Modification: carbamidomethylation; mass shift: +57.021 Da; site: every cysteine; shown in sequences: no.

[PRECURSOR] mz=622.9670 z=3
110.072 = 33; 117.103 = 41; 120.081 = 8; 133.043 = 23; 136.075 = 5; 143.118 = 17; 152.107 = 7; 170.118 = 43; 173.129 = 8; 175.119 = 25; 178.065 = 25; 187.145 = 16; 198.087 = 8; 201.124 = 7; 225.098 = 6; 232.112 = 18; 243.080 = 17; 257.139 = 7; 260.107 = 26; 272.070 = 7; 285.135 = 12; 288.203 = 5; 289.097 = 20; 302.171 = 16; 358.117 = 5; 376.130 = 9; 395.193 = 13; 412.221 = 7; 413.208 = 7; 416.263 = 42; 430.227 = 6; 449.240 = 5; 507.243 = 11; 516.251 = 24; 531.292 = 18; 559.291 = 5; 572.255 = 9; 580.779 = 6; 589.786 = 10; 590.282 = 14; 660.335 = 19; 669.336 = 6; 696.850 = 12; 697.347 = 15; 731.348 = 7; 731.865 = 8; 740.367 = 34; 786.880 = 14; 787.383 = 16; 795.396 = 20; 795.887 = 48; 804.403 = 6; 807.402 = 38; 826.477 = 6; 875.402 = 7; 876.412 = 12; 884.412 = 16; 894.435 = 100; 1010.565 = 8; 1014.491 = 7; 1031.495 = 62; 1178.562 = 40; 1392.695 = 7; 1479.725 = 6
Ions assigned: 110.072 -> Imm-H | 120.081 -> Imm-F | 133.043 -> Imm-C(cam) | 175.119 -> y1 | 225.098 -> internal-HS | 232.112 -> a2 | 257.139 -> internal-FH-CO | 260.107 -> b2 | 285.135 -> internal-FH | 288.203 -> y2 | 289.097 -> internal-CQ | 302.171 -> internal-SK(hib) | 358.117 -> internal-CQS-H2O | 376.130 -> internal-CQS | 416.263 -> y3 | 449.240 -> internal-SK(hib)F | 507.243 -> y8-H2O^2 | 516.251 -> y8^2 | 531.292 -> y4 | 580.779 -> y9-H2O^2 | 589.786 -> y9^2 | 590.282 -> y9^2 M+1 | 660.335 -> y5 | 696.850 -> y10^2 | 697.347 -> y10^2 M+1 | 740.367 -> y11^2 | 795.396 -> y12-H2O^2 | 795.887 -> y12-NH3^2 | 804.403 -> y12^2 | 807.402 -> y6 | 875.402 -> y13-H2O^2 | 884.412 -> y13^2 | 894.435 -> y7 | 1031.495 -> y8 | 1178.562 -> y9 | 1392.695 -> y10 | 1479.725 -> y11
ID: VCQSK(hib)FHSFEDQLR [probable]
Modified residues: hydroxyisobutyrylation on K5
Formula: C81H123N23O26S
Calculated mass: 1865.8730 Da
Mass error: +3.3 ppm
Matched intensity: 70%
Backbone bonds with an ion: 13 of 13
Species: Mus musculus
Neutral mass: 1865.879 Da

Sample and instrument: The sample originates from Mus musculus. The peptides come from proteins digested with trypsin. For these measurements the instrument was Q Exactive Plus and fragmentation was done by HCD.